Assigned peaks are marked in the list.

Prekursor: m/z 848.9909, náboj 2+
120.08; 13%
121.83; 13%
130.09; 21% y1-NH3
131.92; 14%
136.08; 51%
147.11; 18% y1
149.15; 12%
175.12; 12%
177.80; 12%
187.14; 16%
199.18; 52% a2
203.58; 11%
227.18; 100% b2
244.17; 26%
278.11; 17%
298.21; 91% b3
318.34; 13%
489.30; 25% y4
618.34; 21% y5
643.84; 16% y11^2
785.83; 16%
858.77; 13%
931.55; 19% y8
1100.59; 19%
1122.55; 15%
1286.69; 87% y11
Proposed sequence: LLALPEELTVETQLK
How sure: almost certain
Other possibilities: none in contention
Molecular formula: C77H133N17O25; Monoisotopic mass: 1695.9659 Da; Protein match: Tumor necrosis factor receptor type 1-associated DEATH domain protein (TRADD, A0A2R2YUP0); Taxon: Sparus aurata; Precursor neutral mass: 1695.967 Da; Order taken from the database: P5-E7, L8-V10, T12-L14

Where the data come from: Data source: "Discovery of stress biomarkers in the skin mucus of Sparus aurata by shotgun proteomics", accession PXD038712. The sample comes from Sparus aurata. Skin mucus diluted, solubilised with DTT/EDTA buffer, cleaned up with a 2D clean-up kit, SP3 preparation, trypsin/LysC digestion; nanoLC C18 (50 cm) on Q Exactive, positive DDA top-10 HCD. Experimental condition: material: skin mucus; treatment: hypoxia. Digested with trypsin. Measurements were performed with Q Exactive as the instrument.